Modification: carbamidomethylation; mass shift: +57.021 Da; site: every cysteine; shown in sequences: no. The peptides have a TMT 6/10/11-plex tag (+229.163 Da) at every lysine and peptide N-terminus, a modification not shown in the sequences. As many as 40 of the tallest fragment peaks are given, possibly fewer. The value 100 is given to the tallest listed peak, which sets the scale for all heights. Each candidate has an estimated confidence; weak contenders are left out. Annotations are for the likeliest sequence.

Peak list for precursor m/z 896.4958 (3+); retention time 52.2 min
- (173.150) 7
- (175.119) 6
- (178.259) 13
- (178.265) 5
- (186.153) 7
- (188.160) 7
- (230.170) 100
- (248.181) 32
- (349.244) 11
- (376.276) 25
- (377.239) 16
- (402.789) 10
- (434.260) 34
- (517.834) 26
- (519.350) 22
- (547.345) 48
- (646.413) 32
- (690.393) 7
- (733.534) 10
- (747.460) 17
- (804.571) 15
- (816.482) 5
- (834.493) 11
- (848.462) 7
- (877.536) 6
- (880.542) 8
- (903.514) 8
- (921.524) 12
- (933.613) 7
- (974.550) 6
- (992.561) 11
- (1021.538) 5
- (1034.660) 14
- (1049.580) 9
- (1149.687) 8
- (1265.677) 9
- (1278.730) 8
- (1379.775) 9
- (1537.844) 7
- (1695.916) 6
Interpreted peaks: whole tag at 230.170, b3 at 547.345, b2 at 434.260, b4 at 646.413, y5(2+) at 517.834, y1 at 376.276, a3 at 519.350, b5 at 747.460, b1 at 377.239, y3 at 804.571, y5 at 1034.660, b7 at 921.524, a1 at 349.244, b8 at 992.561, b6 at 834.493, y3(2+) at 402.789, y2 at 733.534, b9 at 1049.580, y8 at 1379.775, b7-H2O at 903.514, y6 at 1149.687, y7 at 1278.730, y10 at 1537.844, y8(2+) at 690.393, y12(2+) at 848.462, y4 at 933.613, y12 at 1695.916, b8-H2O at 974.550, b6-H2O at 816.482, y16(2+) at 1021.538
Rank 1: FGIVTSSAGTGTTEDTEAKK (confidence 99%)
Theoretical neutral mass: 2686.4634 Da; Mass error: +0.8 ppm; Share of listed intensity explained: 84%; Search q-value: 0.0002; Neutral mass: 2686.466 Da; Order not shown by the fragments: G11-T12

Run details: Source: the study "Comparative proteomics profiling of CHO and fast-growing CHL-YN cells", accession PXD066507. The sample under study is from Cricetulus griseus. Recorded for this sample: tmt channels: CHO-K1-IgG cells, CHL-YN-IgG cells, lung tissue (triplicates); fraction: 12. The digest was prepared with trypsin. Fragmentation by HCD; spectra measured on Orbitrap Fusion Lumos.